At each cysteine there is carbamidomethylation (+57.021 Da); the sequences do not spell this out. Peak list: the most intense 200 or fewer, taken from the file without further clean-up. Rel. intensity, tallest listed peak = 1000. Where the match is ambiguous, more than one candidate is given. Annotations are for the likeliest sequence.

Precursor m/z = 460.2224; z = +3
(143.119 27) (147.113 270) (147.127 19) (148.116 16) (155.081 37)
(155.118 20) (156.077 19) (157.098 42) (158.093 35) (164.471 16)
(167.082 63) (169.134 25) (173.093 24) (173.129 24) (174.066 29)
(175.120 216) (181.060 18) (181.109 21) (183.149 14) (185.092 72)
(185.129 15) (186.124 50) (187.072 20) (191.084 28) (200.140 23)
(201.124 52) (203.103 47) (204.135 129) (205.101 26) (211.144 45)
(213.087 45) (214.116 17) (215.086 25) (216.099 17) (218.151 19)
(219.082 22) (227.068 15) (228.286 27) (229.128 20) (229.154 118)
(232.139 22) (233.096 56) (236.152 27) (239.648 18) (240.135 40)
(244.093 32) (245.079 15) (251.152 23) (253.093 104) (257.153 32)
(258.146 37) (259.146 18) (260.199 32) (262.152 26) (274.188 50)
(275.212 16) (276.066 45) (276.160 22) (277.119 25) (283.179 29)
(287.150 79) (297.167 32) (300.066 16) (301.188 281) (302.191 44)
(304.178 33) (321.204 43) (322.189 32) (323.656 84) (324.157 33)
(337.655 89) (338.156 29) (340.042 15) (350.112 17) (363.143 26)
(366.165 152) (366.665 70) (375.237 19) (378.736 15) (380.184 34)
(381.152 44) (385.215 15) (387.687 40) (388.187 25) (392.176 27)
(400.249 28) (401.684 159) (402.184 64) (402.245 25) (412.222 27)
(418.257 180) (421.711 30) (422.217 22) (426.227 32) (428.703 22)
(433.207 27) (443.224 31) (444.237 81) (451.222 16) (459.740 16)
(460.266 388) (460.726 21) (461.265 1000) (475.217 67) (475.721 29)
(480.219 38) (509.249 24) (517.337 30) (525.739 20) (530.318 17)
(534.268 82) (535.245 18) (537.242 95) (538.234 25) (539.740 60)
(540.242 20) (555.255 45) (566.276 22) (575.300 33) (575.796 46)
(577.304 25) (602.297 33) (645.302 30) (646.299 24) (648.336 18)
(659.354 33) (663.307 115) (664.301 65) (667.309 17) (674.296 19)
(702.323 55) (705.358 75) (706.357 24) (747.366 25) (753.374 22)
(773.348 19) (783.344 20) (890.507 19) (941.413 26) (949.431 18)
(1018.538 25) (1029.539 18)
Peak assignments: 147.113 is y1 +K, 204.135 is y2 +G, 301.188 is y3 +P, 577.304 is y5 +FE, 648.336 is y6 +A, 705.358 is y7 +G, 421.711 is y8 2+ +H, 253.093 is b2 +HD, 381.152 is b3 +Q, 480.219 is b4 +V, 537.242 is b5 +G, 674.296 is b6 +H, 337.655 is b6 2+, 366.165 is b7 2+ +G, 401.684 is b8 2+ +A, 949.431 is b9 +F, 475.217 is b9 2+, 539.740 is b10 2+ +E, 186.124 is y2-H2O, 283.179 is y3-H2O, 412.222 is y4-H2O, 363.143 is b3-H2O, 509.249 is a5, 422.217 is internal QVGH, 148.116 is y1 13C, 302.191 is y3 13C, 338.156 is b6 2+ 13C, 366.665 is b7 2+ 13C, 402.184 is b8 2+ 13C, 475.721 is b9 2+ 13C, 540.242 is b10 2+ 13C, 706.357 is y7 13C
Proposed sequence: HDQVGHGAFEPGK
How sure: 0.99
Precursor mass error: +2.0 ppm
Bonds covered: 11 of 12
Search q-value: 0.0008
Protein: Egg-specific protein (693022, Q17219)
Position in protein: 382-394
Organism: Bombyx mori
Cleavage: one end was not made by the enzyme
Order not fixed by the main ion series: H1-D2

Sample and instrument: Biological source: Bombyx mori. The sample: material: whole animal; time: egg, freshly laid (white); stage: egg. Protease used: trypsin. Fragmentation by HCD; spectra measured on Orbitrap Exploris 480.